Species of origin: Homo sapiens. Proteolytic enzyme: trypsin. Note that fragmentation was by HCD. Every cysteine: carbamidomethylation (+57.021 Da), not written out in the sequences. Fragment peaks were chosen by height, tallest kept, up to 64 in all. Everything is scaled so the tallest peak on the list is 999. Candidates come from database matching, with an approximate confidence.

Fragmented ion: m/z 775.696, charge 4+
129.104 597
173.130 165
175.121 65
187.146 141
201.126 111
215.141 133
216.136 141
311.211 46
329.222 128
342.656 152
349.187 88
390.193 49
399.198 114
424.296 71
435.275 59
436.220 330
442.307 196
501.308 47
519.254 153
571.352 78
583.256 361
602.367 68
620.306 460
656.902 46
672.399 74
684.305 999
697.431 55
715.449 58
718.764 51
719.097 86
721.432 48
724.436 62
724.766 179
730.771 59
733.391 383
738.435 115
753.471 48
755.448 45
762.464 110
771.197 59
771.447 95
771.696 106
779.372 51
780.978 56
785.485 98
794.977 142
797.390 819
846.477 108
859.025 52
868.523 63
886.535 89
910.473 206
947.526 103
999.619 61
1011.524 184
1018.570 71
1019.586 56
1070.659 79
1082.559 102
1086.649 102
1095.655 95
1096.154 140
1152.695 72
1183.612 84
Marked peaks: 173.130 -> a2 | 175.121 -> y1 | 187.146 -> internal-TL-CO | 201.126 -> b2 | 215.141 -> internal-TL | 216.136 -> internal-SK | 311.211 -> b3-H2O | 329.222 -> b3 | 342.656 -> y6^2 | 349.187 -> y3 | 390.193 -> y7-H2O^2 | 399.198 -> y7^2 | 424.296 -> b4-H2O | 436.220 -> y4 | 442.307 -> b4 | 519.254 -> y5-CH4SO | 571.352 -> b5 | 583.256 -> y5 | 620.306 -> y6-CH4SO | 656.902 -> b12^2 | 672.399 -> b6 | 684.305 -> y6 | 730.771 -> b20^3 | 733.391 -> y7-CH4SO | 738.435 -> b13^2 | 771.197 -> precursor-H2O^4 | 771.447 -> precursor-NH3^4 | 771.696 -> precursor-NH3^4+i | 779.372 -> y7-H2O | 785.485 -> b7 | 794.977 -> b14^2 | 797.390 -> y7 | 846.477 -> y8-CH4SO | 859.025 -> b15^2 | 868.523 -> b8-H2O | 886.535 -> b8 | 910.473 -> y8 | 947.526 -> y9-CH4SO | 999.619 -> b9 | 1011.524 -> y9 | 1018.570 -> y10-CH4SO | 1070.659 -> b10 | 1082.559 -> y10 | 1086.649 -> b20-H2O^2 | 1095.655 -> b20^2 | 1096.154 -> b20^2+i | 1183.612 -> y11
Leading candidate: LSKIETLTLAKNYIKSLTATILTM(+15.99)SSSR (firm, 99%)
Formula: C136H239N35O44S | Theoretical neutral mass: 3098.7261 Da | Matched intensity: 82% | Protein: Class A basic helix-loop-helix protein 15 (BHLHA15, Q7RTS1) | Observed mass: 3098.755 Da | Residues the ladder does not order: L1-S2, K11-N12, S16-L17